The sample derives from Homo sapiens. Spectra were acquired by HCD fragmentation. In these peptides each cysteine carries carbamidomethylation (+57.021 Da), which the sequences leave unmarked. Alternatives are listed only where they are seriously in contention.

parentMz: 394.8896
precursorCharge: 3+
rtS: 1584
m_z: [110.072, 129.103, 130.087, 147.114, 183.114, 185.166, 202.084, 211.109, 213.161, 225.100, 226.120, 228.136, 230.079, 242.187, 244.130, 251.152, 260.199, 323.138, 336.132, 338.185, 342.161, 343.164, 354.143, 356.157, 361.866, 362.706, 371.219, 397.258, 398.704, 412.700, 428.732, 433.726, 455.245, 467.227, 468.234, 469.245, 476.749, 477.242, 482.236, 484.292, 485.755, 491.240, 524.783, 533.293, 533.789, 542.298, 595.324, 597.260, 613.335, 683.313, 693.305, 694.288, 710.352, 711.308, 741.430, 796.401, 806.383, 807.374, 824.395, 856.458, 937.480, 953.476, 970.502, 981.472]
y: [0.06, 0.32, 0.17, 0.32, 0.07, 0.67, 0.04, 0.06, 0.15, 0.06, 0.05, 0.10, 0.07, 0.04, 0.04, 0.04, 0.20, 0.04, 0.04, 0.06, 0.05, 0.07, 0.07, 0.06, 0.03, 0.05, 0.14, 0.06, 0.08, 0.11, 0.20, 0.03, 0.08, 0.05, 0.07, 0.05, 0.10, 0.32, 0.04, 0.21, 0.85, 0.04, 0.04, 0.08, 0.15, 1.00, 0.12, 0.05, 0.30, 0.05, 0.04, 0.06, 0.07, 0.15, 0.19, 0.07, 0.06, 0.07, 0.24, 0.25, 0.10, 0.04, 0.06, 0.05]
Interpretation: VLNDKESHIK, 99%
Modified residues: none; Formula: C51H87N15O17; Mass error: +5.5 ppm; Explained intensity: 79%; Bonds covered: 9 of 9; From protein: Melanoma inhibitory activity protein 2 (MIA2, Q96PC5); Organism: Homo sapiens; Observed mass: 1181.647 Da; Order not shown by the fragments: none
Fragment ions: immonium H = 110.072, y1-H2O = 129.103, y1-NH3 = 130.087, y1 = 147.114, a2 = 185.166, ND-CO internal = 202.084, b2 = 213.161, SH internal = 225.100, LN internal = 228.136, ND internal = 230.079, y2-H2O = 242.187, DK internal = 244.130, HI internal = 251.152, y2 = 260.199, ESH-H2O internal = 336.132, SHI internal = 338.185, LND internal = 343.164, ESH internal = 354.143, y9 3+ = 361.866, y6-NH3 2+ = 362.706, y6 2+ = 371.219, y3 = 397.258, y7 2+ = 428.732, ESHI internal = 467.227, y8-H2O 2+ = 476.749, y8-NH3 2+ = 477.242, KESH internal = 482.236, y4 = 484.292, y8 2+ = 485.755, y9-H2O 2+ = 533.293, y9-NH3 2+ = 533.789, y9 2+ = 542.298, y5-H2O = 595.324, y5 = 613.335, y6 = 741.430, y7 = 856.458, y8-NH3 = 953.476, y8 = 970.502